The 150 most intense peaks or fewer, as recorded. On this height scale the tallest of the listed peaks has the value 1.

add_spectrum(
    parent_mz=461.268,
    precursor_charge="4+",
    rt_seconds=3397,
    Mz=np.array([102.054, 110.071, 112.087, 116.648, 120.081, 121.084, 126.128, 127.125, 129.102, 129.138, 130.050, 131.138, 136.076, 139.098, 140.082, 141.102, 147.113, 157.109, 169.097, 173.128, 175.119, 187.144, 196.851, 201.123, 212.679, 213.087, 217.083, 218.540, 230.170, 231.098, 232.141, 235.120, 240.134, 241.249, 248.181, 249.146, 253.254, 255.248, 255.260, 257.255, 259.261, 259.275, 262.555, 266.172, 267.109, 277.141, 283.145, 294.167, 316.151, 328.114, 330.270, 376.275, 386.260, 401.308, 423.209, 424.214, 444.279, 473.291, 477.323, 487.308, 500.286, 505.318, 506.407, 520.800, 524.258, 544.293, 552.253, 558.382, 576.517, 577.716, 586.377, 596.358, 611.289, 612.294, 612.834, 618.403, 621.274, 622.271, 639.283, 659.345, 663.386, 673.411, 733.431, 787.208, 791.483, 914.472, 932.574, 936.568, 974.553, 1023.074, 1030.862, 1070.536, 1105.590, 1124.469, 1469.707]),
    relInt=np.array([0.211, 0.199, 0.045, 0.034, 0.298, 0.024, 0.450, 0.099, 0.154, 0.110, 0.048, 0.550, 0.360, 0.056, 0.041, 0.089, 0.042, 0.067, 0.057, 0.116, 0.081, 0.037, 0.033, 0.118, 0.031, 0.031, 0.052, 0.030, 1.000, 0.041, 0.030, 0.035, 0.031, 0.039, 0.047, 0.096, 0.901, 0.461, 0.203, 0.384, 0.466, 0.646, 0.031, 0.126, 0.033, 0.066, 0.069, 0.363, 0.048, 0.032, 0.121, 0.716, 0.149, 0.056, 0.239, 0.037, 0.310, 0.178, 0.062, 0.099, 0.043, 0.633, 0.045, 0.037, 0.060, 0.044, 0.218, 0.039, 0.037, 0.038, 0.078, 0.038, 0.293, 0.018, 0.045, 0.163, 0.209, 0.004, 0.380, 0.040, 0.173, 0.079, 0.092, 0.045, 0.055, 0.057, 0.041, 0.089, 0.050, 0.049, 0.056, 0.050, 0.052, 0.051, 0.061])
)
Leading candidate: RHEESIK[TMT6plex]DLEK[TMT6plex]
Certainty: firm
Mods: a TMT 6/10/11-plex tag on K7 and a TMT 6/10/11-plex tag on K11
Molecular formula: C74[13C]8H138N20[15N]2O25
Monoisotopic mass: 1841.0413 Da
Bonds covered: 8 of 10
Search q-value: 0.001
Protein's organism: Mytilus galloprovincialis
Observed mass: 1841.043 Da
Identified fragments:
| m/z | ion |
|---|---|
| 102.054 | imm. E |
| 110.071 | imm. H |
| 112.087 | imm. R-NH3 |
| 126.128 | reporter |
| 127.125 | reporter |
| 129.138 | reporter |
| 131.138 | reporter |
| 230.170 | tag ion |
| 266.172 | a2+ |
| 277.141 | b2-NH3+ |
| 294.167 | b2+ |
| 376.275 | y1+ |
| 423.209 | b3+ |
| 424.214 | b3+ M+1 |
| 487.308 | y2-H2O+ |
| 505.318 | y2+ |
| 524.258 | a4+ |
| 552.253 | b4+ |
| 558.382 | internal SIK[TMT6plex] |
| 586.377 | internal IK[TMT6plex]D |
| 611.289 | a5+ |
| 612.294 | a5+ M+1 |
| 612.834 | b8++ |
| 618.403 | y3+ |
| 621.274 | b5-H2O+ |
| 639.283 | b5+ |
| 673.411 | internal SIK[TMT6plex]D |
| 733.431 | y4+ |

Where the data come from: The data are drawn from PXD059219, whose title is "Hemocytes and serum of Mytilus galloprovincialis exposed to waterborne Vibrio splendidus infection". Species: Mytilus galloprovincialis. Proteins were digested with trypsin. Spectra were acquired on LTQ Orbitrap Elite.